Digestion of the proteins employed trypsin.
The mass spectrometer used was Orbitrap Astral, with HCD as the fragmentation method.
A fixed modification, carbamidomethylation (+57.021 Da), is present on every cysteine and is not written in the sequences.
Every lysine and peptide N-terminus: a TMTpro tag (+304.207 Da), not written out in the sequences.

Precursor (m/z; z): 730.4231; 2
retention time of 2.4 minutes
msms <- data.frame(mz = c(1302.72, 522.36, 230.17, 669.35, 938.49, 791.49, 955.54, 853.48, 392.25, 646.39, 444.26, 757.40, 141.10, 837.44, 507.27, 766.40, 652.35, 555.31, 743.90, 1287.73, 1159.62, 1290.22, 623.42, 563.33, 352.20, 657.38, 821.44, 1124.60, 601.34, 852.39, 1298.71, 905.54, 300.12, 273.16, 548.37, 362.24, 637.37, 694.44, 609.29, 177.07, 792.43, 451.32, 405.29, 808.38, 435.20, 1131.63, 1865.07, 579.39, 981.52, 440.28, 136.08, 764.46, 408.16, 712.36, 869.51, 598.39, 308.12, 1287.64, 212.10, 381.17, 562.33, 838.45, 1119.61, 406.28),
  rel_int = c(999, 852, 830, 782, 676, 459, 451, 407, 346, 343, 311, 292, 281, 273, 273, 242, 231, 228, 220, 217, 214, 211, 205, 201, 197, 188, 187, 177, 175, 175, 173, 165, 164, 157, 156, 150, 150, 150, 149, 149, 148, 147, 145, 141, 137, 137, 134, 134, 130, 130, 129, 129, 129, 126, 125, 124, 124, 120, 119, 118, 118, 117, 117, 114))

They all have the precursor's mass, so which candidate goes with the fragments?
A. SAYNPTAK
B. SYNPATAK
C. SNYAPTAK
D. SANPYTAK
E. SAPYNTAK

SYNPATAK, option B.

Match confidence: 0.99
Labelled peaks: 451.32 is y1, 522.36 is y2, 694.44 is y4, 791.49 is y5, 905.54 is y6, 392.25 is b1, 669.35 is b3, 766.40 is b4, 837.44 is b5, 938.49 is b6, 444.26 is y6-H2O++, 136.08 is imm(Y)